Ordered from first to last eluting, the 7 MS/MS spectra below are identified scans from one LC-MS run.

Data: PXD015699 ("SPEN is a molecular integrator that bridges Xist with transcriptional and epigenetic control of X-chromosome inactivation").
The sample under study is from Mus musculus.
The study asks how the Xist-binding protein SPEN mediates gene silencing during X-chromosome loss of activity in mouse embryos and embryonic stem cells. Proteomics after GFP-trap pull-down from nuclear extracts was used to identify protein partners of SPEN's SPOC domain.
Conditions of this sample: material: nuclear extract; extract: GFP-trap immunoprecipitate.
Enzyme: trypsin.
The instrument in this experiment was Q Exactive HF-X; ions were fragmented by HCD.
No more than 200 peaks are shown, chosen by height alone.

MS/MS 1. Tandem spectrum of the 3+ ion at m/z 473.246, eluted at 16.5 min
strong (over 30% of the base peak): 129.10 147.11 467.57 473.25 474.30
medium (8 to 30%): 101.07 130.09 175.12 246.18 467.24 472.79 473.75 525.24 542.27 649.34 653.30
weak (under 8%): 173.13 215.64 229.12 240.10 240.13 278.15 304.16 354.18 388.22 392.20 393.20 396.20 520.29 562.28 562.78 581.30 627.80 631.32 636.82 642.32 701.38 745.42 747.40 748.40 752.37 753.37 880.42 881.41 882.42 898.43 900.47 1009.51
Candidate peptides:
  QQREQVEKNMK (confidence 99%)
Cleavages seen: 8 of 10; Neutral mass: 1416.716 Da
Assignments:
101.07  a(1)
129.10  y(1)-H2O
130.09  y(1)-NH3
147.11  y(1)
229.12  internal VE
240.10  b(2)-NH3
278.15  y(2)
392.20  y(3)
393.20  y(3) isotope
396.20  b(3)-NH3
467.24  precursor-H2O^3+
467.57  precursor-NH3^3+
520.29  y(4)
525.24  b(4)-NH3
542.27  b(4)
562.28  b(9)-NH3^2+
562.78  b(9)-NH3^2+ isotope
581.30  y(9)^2+
627.80  b(10)-NH3^2+
631.32  y(5)-H2O
636.82  y(10)-NH3^2+
649.34  y(5)
653.30  b(5)-NH3
748.40  y(6)
752.37  b(6)-NH3
753.37  b(6)-NH3 isotope
880.42  b(7)-H2O
881.41  b(7)-NH3
882.42  b(7)-NH3 isotope
898.43  b(7)
1009.51  b(8)-NH3

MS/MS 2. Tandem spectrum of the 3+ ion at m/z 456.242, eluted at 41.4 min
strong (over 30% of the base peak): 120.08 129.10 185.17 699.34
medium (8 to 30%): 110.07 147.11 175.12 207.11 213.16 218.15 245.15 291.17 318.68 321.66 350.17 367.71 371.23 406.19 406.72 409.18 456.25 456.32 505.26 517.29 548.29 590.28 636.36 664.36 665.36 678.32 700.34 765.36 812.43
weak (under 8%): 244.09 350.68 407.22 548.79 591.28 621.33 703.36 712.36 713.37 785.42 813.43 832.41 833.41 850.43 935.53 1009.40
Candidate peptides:
  GGRVFFINEEAK (confidence 90%)
Cleavages seen: 5 of 11; Neutral mass: 1365.704 Da
Assignments:
120.08  immonium F
129.10  y(1)-H2O
147.11  y(1)
218.15  y(2)
517.29  b(5)
590.28  y(5)
591.28  y(5) isotope
636.36  a(6)
664.36  b(6)
665.36  b(6) isotope
703.36  y(6)
833.41  y(7)-NH3
850.43  y(7)

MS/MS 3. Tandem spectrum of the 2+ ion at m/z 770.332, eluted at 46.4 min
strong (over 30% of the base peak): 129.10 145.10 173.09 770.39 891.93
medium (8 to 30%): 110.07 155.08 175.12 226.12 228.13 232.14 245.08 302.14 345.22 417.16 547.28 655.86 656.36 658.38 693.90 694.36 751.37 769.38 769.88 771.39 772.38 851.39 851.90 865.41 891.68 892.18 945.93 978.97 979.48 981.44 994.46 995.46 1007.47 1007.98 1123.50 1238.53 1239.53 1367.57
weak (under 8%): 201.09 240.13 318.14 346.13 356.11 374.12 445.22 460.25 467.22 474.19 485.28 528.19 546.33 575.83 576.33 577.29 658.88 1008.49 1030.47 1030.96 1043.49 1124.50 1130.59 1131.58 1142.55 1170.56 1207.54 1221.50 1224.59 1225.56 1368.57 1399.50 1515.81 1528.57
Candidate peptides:
  TAEDEENGFSDLGR (confidence 99%)
Cleavages seen: 11 of 13; Neutral mass: 1538.649 Da
Assignments:
145.10  a(2)
155.08  b(2)-H2O
173.09  b(2)
175.12  y(1)
201.09  internal AE
232.14  y(2)
245.08  internal ED
302.14  b(3)
345.22  y(3)
417.16  b(4)
460.25  y(4)
528.19  b(5)-H2O
547.28  y(5)
751.37  y(7)
865.41  y(8)
994.46  y(9)
995.46  y(9) isotope
1123.50  y(10)
1124.50  y(10) isotope
1221.50  y(11)-NH3
1238.53  y(11)
1239.53  y(11) isotope
1367.57  y(12)
1368.57  y(12) isotope

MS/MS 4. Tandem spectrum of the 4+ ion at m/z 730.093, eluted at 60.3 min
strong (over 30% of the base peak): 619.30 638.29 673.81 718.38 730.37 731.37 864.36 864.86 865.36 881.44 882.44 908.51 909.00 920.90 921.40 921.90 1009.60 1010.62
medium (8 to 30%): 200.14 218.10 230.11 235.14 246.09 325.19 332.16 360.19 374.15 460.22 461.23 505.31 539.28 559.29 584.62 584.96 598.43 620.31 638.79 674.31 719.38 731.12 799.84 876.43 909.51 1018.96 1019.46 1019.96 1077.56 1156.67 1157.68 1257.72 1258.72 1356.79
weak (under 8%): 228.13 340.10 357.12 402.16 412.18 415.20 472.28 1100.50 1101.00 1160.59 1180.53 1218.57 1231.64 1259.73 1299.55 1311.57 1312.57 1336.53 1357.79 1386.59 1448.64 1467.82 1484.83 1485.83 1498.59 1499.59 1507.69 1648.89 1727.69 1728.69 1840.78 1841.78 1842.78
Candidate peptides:
  TQYHMGYFRDSPDELPVYVGTNEAK (confidence 90%)
Cleavages seen: 10 of 24; Neutral mass: 2916.343 Da
Assignments:
200.14  y(2)-H2O
230.11  b(2)
360.19  internal PVY
402.16  internal GTNE
461.23  y(4)
539.28  y(10)^2+
619.30  y(6)
620.31  y(6) isotope
718.38  y(7)
719.38  y(7) isotope
799.84  b(13)^2+
864.36  b(14)^2+
864.86  b(14)^2+ isotope
865.36  b(14)^2+ 2nd isotope
881.44  y(8)
882.44  y(8) isotope
920.90  b(15)^2+
921.40  b(15)^2+ isotope
921.90  b(15)^2+ 2nd isotope
1018.96  b(17)^2+
1019.46  b(17)^2+ isotope
1019.96  b(17)^2+ 2nd isotope
1077.56  y(10)
1100.50  b(18)^2+
1299.55  b(10)
1386.59  b(11)
1727.69  b(14)
1728.69  b(14) isotope
1840.78  b(15)
1841.78  b(15) isotope
1842.78  b(15) 2nd isotope

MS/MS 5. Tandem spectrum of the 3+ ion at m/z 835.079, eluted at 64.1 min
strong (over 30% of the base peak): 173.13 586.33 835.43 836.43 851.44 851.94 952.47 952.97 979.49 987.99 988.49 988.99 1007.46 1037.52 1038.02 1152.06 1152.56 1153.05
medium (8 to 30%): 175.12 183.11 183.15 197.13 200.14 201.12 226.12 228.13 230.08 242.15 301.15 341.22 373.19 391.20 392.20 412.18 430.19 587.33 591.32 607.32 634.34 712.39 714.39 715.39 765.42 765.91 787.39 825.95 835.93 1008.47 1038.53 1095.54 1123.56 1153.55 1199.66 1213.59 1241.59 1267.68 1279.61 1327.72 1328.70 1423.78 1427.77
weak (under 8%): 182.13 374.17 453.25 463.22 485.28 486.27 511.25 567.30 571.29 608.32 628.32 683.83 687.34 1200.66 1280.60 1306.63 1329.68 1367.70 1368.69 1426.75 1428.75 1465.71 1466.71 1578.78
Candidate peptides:
  SLGGDVASDGDFLIFEGNRYSRK (confidence 90%)
Cleavages seen: 8 of 22; Neutral mass: 2502.215 Da
Assignments:
173.13  a(2)
183.11  b(2)-H2O
201.12  b(2)
228.13  internal LGG
230.08  internal GGD
412.18  b(5)-H2O
430.19  b(5)
511.25  b(6)-H2O
687.34  b(8)
765.42  y(12)^2+
765.91  y(12)^2+ isotope
851.44  y(14)^2+
851.94  y(14)^2+ isotope
952.47  y(16)^2+
952.97  y(16)^2+ isotope
979.49  y(17)-NH3^2+
987.99  y(17)^2+
988.49  y(17)^2+ isotope
988.99  y(17)^2+ 2nd isotope
1037.52  y(18)^2+
1038.02  y(18)^2+ isotope
1038.53  y(18)^2+ 2nd isotope
1123.56  y(20)^2+
1152.06  y(21)^2+
1152.56  y(21)^2+ isotope
1153.05  y(21)^2+ 2nd isotope
1153.55  y(21)^2+ 3rd isotope

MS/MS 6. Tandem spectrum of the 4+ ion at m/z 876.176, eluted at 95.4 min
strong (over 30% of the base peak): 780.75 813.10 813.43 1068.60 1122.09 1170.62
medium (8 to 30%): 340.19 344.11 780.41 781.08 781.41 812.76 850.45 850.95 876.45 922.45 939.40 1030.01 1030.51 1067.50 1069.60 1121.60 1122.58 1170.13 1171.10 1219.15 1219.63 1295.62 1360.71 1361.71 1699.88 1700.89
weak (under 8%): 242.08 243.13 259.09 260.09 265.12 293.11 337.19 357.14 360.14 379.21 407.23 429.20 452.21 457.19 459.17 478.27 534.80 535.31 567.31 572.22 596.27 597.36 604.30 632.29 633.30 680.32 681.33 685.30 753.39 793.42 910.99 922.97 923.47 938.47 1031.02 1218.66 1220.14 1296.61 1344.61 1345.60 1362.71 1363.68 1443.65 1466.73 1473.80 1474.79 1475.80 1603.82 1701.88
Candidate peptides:
  GSDPPAADVEIEYVTEEPEIYEPNFIFFKR (confidence 90%)
Cleavages seen: 11 of 29; Neutral mass: 3500.675 Da
Assignments:
242.08  b(3)-H2O
260.09  b(3)
337.19  internal PPAA
340.19  internal PEI
357.14  b(4)
360.14  internal TEE
452.21  internal PPAAD
457.19  internal TEEP
534.80  y(8)^2+
567.31  y(13)^3+
596.27  b(7)
597.36  y(4)
632.29  internal PEIYE
633.30  internal PEIYE isotope
793.42  y(12)-NH3^2+
850.45  y(13)^2+
850.95  y(13)^2+ isotope
939.40  b(10)
1030.01  y(16)^2+
1030.51  y(16)^2+ isotope
1031.02  y(16)^2+ 2nd isotope
1068.60  y(8)
1069.60  y(8) isotope
1344.61  b(13)
1360.71  y(10)
1361.71  y(10) isotope
1362.71  y(10) 2nd isotope
1443.65  b(14)
1473.80  y(11)
1474.79  y(11) isotope
1475.80  y(11) 2nd isotope
1699.88  y(13)
1700.89  y(13) isotope
1701.88  y(13) 2nd isotope

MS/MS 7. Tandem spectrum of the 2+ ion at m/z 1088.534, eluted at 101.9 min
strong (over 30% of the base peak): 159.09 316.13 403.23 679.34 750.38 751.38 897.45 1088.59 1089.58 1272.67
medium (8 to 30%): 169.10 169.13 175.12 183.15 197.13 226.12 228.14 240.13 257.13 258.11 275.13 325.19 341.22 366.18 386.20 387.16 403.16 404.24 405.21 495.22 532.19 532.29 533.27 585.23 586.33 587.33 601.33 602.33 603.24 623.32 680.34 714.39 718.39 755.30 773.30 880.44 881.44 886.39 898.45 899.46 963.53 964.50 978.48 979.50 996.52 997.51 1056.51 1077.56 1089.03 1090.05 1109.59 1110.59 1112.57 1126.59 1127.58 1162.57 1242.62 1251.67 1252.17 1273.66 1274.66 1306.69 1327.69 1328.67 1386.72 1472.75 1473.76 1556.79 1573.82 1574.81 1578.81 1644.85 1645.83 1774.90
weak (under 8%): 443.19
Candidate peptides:
  SEWEATSIYLVFAFEKQQ (confidence 99%)
Cleavages seen: 11 of 17; Neutral mass: 2175.053 Da
Assignments:
159.09  immonium W
257.13  y(2)-H2O
258.11  y(2)-NH3
275.13  y(2)
316.13  internal EW
366.18  internal FAF
386.20  y(3)-NH3
387.16  internal WEA
403.16  b(3)
403.23  y(3)
404.24  y(3) isotope
405.21  internal FEK
495.22  internal FAFE
533.27  internal FEKQ
585.23  b(5)-H2O
603.24  b(5)
679.34  y(5)
680.34  y(5) isotope
750.38  y(6)
751.38  y(6) isotope
773.30  b(7)-H2O
880.44  y(7)-NH3
886.39  b(8)-H2O
897.45  y(7)
898.45  y(7) isotope
899.46  y(7) 2nd isotope
979.50  y(8)-NH3
996.52  y(8)
1109.59  y(9)
1110.59  y(9) isotope
1272.67  y(10)
1556.79  y(13)-NH3
1573.82  y(13)
1574.81  y(13) isotope
1644.85  y(14)